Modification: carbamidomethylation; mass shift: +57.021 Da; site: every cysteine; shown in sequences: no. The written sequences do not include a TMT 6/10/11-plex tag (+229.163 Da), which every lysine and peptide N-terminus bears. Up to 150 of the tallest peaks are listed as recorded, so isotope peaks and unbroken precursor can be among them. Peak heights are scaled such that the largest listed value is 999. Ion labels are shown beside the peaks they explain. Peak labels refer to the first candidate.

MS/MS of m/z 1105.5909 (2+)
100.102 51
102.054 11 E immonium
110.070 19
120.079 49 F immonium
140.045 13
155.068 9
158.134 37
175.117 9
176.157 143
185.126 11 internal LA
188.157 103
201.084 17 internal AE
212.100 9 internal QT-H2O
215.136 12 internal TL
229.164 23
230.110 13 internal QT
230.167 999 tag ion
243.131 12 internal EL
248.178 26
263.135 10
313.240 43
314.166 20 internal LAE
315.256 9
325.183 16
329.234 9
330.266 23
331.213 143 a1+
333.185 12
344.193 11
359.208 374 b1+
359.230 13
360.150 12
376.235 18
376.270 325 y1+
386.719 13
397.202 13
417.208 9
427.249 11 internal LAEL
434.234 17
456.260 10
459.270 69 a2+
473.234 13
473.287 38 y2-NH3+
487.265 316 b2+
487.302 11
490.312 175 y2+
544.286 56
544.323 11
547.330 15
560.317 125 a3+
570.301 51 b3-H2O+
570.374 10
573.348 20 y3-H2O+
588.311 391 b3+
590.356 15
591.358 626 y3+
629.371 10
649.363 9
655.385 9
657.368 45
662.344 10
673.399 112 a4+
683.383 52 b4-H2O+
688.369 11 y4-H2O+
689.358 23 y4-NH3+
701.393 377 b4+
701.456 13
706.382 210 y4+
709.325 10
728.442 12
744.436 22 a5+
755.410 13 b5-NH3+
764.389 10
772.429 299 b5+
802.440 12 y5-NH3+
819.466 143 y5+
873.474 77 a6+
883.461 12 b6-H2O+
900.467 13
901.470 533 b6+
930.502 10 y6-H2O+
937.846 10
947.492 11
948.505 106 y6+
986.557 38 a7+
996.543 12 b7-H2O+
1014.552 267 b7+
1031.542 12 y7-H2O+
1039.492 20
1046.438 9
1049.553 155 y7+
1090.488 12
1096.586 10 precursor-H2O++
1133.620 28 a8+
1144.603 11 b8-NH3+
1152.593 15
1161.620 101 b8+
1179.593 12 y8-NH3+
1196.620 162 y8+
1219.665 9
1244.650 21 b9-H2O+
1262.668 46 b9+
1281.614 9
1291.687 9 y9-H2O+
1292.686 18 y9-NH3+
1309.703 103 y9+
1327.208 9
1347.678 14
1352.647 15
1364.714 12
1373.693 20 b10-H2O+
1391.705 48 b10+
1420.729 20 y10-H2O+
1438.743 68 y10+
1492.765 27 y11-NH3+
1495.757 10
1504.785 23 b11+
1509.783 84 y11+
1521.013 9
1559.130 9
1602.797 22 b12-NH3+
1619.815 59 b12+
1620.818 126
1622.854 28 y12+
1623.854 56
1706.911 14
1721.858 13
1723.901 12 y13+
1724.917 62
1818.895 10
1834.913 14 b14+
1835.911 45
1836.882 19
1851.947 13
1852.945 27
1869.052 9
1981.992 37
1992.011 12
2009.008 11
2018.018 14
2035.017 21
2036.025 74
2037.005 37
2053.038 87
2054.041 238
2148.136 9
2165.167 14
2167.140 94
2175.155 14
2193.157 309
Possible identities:
- EQTLAELFTELDTNK (90%)
Share of listed intensity explained: 75%
Cleavages seen: 14 of 14
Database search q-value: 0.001
Source protein: EF-hand domain-containing protein (NEMVEDRAFT_v1g211472, A7SFH0)
Residues the ladder does not order: none

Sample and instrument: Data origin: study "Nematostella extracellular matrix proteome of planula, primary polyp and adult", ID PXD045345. Sample origin: Nematostella vectensis. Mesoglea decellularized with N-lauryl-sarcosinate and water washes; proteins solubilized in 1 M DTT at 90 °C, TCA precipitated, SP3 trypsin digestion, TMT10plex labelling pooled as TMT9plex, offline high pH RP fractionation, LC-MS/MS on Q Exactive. The protease here was trypsin. Instrument = Q Exactive.